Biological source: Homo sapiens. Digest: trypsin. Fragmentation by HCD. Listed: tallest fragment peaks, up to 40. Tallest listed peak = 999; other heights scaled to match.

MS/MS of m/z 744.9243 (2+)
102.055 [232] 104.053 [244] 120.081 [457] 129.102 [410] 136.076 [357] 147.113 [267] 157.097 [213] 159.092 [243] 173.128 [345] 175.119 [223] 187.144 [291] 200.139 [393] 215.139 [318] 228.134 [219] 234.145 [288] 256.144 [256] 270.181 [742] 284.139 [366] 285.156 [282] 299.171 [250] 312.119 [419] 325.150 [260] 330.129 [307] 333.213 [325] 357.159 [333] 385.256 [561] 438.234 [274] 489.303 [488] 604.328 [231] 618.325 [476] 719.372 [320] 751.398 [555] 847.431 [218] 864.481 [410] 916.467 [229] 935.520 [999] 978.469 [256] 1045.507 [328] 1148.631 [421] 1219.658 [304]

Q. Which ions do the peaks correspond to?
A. 147.11: y_1 +K, 234.15: y_2 +S, 333.21: y_3 +V, 489.30: y_5 +GV, 604.33: y_6 +D, 751.40: y_7 +F, 864.48: y_8 +L, 935.52: y_9 +A, 1148.63: y_11 +NV, 1219.66: y_12 +A, 157.10: b_2 +GV, 270.18: b_3 +I, 438.23: b_5-NH3, 129.10: a_2, 285.16: internal ANV, 299.17: internal IAN, 120.08: immonium F

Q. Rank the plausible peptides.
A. GVIANVALFDGVVSK
How sure: 99%